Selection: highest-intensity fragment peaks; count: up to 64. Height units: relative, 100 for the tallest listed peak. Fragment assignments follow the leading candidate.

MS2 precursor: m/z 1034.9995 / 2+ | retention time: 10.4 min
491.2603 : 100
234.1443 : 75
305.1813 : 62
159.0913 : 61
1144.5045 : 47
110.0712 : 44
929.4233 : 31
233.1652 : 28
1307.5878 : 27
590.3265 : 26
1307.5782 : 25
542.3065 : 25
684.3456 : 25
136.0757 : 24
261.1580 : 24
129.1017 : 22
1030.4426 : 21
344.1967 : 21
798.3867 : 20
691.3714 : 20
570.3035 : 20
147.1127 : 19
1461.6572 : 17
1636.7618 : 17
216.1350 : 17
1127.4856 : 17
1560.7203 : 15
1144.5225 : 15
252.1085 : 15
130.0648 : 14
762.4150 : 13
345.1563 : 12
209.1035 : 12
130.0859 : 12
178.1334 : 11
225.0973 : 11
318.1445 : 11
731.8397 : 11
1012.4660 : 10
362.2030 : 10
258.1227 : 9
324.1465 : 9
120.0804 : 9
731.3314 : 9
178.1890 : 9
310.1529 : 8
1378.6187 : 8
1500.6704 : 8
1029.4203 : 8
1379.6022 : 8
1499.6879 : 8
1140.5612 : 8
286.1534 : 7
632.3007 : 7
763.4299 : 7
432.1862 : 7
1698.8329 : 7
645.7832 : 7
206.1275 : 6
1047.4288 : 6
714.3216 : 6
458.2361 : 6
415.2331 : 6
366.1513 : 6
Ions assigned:
y1+	147.1127
y2+	234.1443
y3+	305.1813
y4+	491.2603
y5+	590.3265
y6+	691.3714
y7+	762.4150
y10+	1140.5612
y13+	1499.6879
y14+	1636.7618
b2+	261.1580
b3+	362.2030
b5+	570.3035
b6+	684.3456
b7+	798.3867
b8+	929.4233
b10+	1144.5225
b11+	1307.5878
b12+	1378.6187
y1-H2O+	129.1017
y1-NH3+	130.0859
y2-H2O+	216.1350
b3-H2O+	344.1967
b4-H2O+	415.2331
b9-H2O+	1012.4660
b10-NH3+	1127.4856
b11-NH3++	645.7832
b13-H2O+	1461.6572
b13-H2O++	731.3314
b14-H2O+	1560.7203
a2+	233.1652
a5+	542.3065
internal-AH	209.1035
internal-HN	252.1085
internal-WA	258.1227
internal-VW	286.1534
internal-TAH	310.1529
internal-WAS	345.1563
internal-HNN	366.1513
internal-ATVW	458.2361
H immonium	110.0712
F immonium	120.0804
Y immonium	136.0757
W immonium	159.0913
b13-H2O++ iso1	731.8397
Best candidate: LFTAHNNMTNYATVWASK
Confidence: confident, 99%
Elemental formula: C93H137N25O27S
Precursor error: +0.4 ppm
Intensity explained: 81%
Backbone bonds with an ion: 15 of 17
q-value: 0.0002
Neutral mass: 2067.984 Da
Order taken from the database: L1-F2, T9-N10

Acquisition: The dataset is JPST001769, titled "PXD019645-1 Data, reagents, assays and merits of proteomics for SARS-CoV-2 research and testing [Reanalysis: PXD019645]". Digestion: trypsin. Which instrument? Orbitrap Fusion Lumos.